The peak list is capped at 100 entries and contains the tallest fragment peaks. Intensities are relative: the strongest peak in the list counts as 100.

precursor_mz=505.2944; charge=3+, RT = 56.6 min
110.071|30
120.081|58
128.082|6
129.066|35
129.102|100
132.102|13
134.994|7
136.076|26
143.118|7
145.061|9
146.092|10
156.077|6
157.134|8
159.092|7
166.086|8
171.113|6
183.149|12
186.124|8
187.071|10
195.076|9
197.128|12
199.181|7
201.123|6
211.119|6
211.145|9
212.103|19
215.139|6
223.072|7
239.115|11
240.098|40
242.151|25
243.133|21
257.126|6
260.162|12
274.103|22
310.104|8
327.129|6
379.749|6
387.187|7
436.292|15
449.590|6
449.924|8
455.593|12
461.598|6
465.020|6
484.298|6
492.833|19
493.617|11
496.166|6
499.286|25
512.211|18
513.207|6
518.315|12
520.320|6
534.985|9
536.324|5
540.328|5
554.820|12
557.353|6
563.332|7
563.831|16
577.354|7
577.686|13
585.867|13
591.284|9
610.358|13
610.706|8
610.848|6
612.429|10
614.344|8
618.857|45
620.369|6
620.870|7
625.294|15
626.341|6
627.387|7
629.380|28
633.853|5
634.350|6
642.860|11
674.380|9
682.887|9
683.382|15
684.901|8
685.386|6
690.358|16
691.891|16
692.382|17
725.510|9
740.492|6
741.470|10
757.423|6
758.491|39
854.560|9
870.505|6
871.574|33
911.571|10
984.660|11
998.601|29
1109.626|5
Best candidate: QQSGELLTRLKQI
Posterior probability: 0.99
PTMs: none
Elemental formula: C65H116N20O21
Observed mass: 1512.861 Da
Order not shown by the fragments: T8-K11
Marked peaks: 132.102: y1+ | 239.115: b2-H2O+ | 240.098: b2-NH3+ | 242.151: y2-H2O+ | 243.133: y2-NH3+ | 257.126: b2+ | 260.162: y2+ | 274.103: SGE internal | 327.129: b3-NH3+ | 379.749: y6++ | 387.187: SGEL internal | 436.292: y7++ | 492.833: y8++ | 512.211: b5-H2O+ | 557.353: y9++ | 577.354: y10-NH3++ | 585.867: y10++ | 618.857: b11-H2O++ | 620.870: y11-NH3++ | 625.294: b6-H2O+ | 629.380: y11++ | 682.887: b12-H2O++ | 683.382: b12-NH3++ | 684.901: y12-NH3++ | 691.891: b12++ | 741.470: y6-NH3+ | 758.491: y6+ | 871.574: y7+ | 984.660: y8+

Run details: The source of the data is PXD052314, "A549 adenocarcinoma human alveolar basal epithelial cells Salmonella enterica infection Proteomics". Species in the dataset: Escherichia coli and Homo sapiens. Conditions of this sample: strain: A549; material: cells. The experiment did not involve protease digestion of the sample. Spectra from Orbitrap Exploris 480, fragmentation method HCD.